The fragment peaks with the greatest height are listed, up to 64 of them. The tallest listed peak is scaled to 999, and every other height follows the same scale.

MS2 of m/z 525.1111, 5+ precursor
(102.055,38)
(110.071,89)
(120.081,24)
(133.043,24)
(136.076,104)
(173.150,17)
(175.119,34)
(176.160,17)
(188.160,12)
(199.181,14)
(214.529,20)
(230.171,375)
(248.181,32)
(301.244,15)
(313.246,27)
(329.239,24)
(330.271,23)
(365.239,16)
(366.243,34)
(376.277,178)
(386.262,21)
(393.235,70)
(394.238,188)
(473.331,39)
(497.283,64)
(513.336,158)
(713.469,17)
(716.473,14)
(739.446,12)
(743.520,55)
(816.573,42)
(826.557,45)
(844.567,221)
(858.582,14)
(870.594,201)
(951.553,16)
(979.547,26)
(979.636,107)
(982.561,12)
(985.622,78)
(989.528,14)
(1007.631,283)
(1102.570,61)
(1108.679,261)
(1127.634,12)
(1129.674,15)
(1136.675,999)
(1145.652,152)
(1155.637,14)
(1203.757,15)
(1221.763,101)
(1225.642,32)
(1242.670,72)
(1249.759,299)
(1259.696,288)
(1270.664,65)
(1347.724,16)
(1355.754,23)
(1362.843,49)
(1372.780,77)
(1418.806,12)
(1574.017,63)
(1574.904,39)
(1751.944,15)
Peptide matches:
- [+229.1629]-VGK[+229.1629]TYELLNC[+57.0215]DK[+229.1629]HK[+229.1629] [very high, 99%]
PTMs: a TMT 6/10/11-plex tag on the N-terminus, a TMT 6/10/11-plex tag on K3, carbamidomethylation on C10, a TMT 6/10/11-plex tag on K12 and a TMT 6/10/11-plex tag on K14 | Theoretical neutral mass: 2620.5182 Da | Explained intensity: 80% | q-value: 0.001 | Taxon: Homo sapiens | Neutral mass: 2620.519 Da | Order taken from the database: none
Labelled peaks: 102.055 (E immonium), 110.071 (H immonium), 133.043 (C(cam) immonium), 136.076 (Y immonium), 230.171 (intact tag), 301.244 (a1), 329.239 (b1), 376.277 (y1), 386.262 (b2), 513.336 (y2), 743.520 (b3), 816.573 (a4), 826.557 (b4-18), 844.567 (b4), 870.594 (y3), 979.636 (a5), 985.622 (y4), 1007.631 (b5), 1108.679 (a6), 1127.634 (y5-18), 1136.675 (b6), 1145.652 (y5), 1221.763 (a7), 1242.670 (y6-17), 1249.759 (b7), 1259.696 (y6), 1355.754 (y7-17), 1362.843 (b8), 1372.780 (y7), 1751.944 (b11)

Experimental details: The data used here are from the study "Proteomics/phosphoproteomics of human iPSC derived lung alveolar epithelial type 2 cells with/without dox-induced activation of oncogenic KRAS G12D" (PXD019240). The biological source of the sample is Homo sapiens. Sample details: strain: iPSC line with NKX2-1 GFP and SFTPC tdTomato reporters; material: iPSC-derived alveolar epithelial type 2 cells; genotype: doxycycline-inducible KRAS G12D in AAVS1; extract: whole proteome; tmt mix: doxycycline vs vehicle. Digest: trypsin. Instrument = Q Exactive HF-X. Multiply charged fragments may be listed at their singly charged m/z, since the data were charge-deconvoluted.